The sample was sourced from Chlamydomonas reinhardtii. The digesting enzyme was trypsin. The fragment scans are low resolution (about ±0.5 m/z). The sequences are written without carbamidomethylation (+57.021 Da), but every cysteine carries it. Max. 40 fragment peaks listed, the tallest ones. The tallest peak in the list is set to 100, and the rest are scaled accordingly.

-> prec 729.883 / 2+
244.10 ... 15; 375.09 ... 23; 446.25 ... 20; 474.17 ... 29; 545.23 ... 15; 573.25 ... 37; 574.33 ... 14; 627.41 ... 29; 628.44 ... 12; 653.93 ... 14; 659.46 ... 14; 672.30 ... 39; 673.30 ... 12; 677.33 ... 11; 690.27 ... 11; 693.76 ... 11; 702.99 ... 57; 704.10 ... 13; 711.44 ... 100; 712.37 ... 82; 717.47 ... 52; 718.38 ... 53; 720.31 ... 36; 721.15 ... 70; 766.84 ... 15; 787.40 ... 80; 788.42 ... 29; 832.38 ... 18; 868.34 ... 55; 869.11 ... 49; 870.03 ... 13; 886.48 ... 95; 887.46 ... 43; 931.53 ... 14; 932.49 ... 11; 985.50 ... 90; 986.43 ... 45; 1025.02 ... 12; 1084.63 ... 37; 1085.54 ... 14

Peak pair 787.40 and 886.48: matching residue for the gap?
A residue mass of 99.07, that of valine (V), matches the observed gap of 99.08.

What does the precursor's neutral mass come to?
It is 1457.751 Da, since (m/z − 1.00728) × 2 gives that value.

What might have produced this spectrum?
WGMVVVCPILER - 99%

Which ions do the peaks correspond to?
{"886.48": "y7", "985.50": "y8", "787.40": "y6", "721.15": "p-H2O 2+", "986.43": "y8 isotope", "887.46": "y7 isotope", "672.30": "b6", "1084.63": "y9", "573.25": "b5", "788.42": "y6 isotope", "627.41": "y5", "474.17": "b4", "375.09": "b3", "446.25": "a4", "832.38": "b7", "244.10": "b2", "545.23": "a5", "574.33": "b5 isotope", "1085.54": "y9 isotope", "673.30": "b6 isotope", "628.44": "y5 isotope"}

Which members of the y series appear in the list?
y5, y6, y7, y8 and y9.

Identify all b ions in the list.
b2, b3, b4, b5, b6 and b7.

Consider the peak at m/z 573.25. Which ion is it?
m/z 573.25: b5, the first 5 residues (WGMVV), charge 1+.

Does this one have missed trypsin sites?
No.